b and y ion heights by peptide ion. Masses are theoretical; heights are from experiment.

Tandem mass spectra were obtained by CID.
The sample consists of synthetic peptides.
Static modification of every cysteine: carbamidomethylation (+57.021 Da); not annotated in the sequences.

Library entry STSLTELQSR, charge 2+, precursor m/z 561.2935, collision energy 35
175.1190   255 (y1), 189.0870   559 (b2), 262.1510   1536 (y2), 276.1190   330 (b3), 316.6718   20 (y5(2+)), 367.1956   145 (y6(2+)), 389.2031   1128 (b4), 390.2096   2651 (y3),
423.7376   113 (y7(2+)), 467.2536   2206 (y8(2+)), 490.2508   923 (b5), 503.2936   2952 (y4), 517.7775   227 (y9(2+)), 619.2933   834 (b6), 632.3362   3708 (y5), 732.3774   871 (b7),
733.3839   10000 (y6), 846.4680   1256 (y7), 860.4360   1046 (b8), 933.5000   3340 (y8), 947.4680   316 (b9), 1034.5476   5 (y9)

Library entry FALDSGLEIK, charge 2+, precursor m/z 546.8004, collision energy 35
219.1128   4185 (b2), 260.1969   662 (y2), 280.1761   1 (y5(2+)), 323.6921   3 (y6(2+)), 332.1969   949 (b3), 381.2056   3 (y7(2+)), 389.2395   503 (y3), 437.7477   1368 (y8(2+)),
447.2238   1499 (b4), 473.2662   109 (y9(2+)), 502.3235   283 (y4), 534.2559   320 (b5), 559.3450   1381 (y5), 591.2773   125 (b6), 646.3770   3040 (y6), 704.3614   344 (b7),
761.4039   5483 (y7), 833.4039   602 (b8), 874.4880   10000 (y8), 945.5251   845 (y9), 946.4880   851 (b9)

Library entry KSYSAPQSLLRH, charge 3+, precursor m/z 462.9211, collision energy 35
156.0768   914 (y1), 190.1024   2 (b3(2+)), 213.1346   78 (y3(2+)), 216.1343   81 (b2), 269.1370   25 (b5(2+)), 269.6766   439 (y4(2+)), 312.1779   687 (y2), 313.1927   890 (y5(2+)),
317.6634   274 (b6(2+)), 377.2219   30 (y6(2+)), 379.1976   95 (b3), 381.6927   349 (b7(2+)), 425.2087   5352 (b8(2+)), 425.2619   5352 (y3), 425.7483   5352 (y7(2+)), 461.2669   9 (y8(2+)),
466.2296   39 (b4), 481.7507   67 (b9(2+)), 504.7829   665 (y9(2+)), 537.2667   2416 (b5), 538.2928   2007 (b10(2+)), 538.3460   2007 (y4), 586.3146   1799 (y10(2+)), 616.3433   2242 (b11(2+)),
625.3780   3611 (y5), 629.8306   10000 (y11(2+)), 634.3195   731 (b6), 753.4366   322 (y6), 762.3781   404 (b7), 849.4101   323 (b8), 850.4894   666 (y7), 921.5265   32 (y8),
962.4942   89 (b9), 1008.5585   119 (y9), 1075.5782   22 (b10)

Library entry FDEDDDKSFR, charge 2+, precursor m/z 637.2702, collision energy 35
263.1026   2112 (b2), 322.1874   820 (y2), 326.6743   457 (y5(2+)), 384.1878   823 (y6(2+)), 392.1452   762 (b3), 409.2194   3643 (y3), 433.1642   191 (b7(2+)), 441.7012   1318 (y7(2+)),
506.2225   10000 (y8(2+)), 507.1722   3669 (b4), 537.3143   5322 (y4), 550.2144   79 (b9(2+)), 563.7360   5830 (y9(2+)), 622.1991   1105 (b5), 652.3413   2639 (y5), 737.2261   1700 (b6),
767.3682   3201 (y6), 865.3210   673 (b7), 882.3952   3999 (y7), 952.3530   465 (b8), 1011.4378   2686 (y8), 1099.4215   639 (b9), 1126.4647   603 (y9)